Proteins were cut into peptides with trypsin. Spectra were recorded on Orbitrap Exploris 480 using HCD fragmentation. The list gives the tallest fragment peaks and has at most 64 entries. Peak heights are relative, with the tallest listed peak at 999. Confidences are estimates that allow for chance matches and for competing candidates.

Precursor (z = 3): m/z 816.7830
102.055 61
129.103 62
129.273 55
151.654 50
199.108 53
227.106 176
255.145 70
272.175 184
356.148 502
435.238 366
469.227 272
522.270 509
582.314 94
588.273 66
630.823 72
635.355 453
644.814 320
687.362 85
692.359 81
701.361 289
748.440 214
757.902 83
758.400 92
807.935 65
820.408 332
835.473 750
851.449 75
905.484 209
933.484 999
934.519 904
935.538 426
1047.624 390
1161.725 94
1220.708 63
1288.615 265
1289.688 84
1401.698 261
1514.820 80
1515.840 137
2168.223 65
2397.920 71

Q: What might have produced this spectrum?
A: VREAGSYGLPEELLVSLLSYPR (99%)

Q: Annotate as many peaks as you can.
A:
102.055 → imm. E
199.108 → internal-PE-CO
227.106 → internal-PE
255.145 → y2-NH3
272.175 → y2
356.148 → internal-PEE
435.238 → y3
522.270 → y4
582.314 → internal-PEELL
635.355 → y5
644.814 → b12++
692.359 → b13-H2O++
701.361 → b13++
748.440 → y6
757.902 → b14++
758.400 → b14++ isotope
820.408 → b8
835.473 → y7
905.484 → a9
933.484 → b9
1047.624 → y9
1288.615 → b12
1401.698 → b13
1514.820 → b14
1515.840 → y13

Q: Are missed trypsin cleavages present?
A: 1 in total, after R2.

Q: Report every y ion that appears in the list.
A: y2, y3, y4, y5, y6, y7, y9 and y13.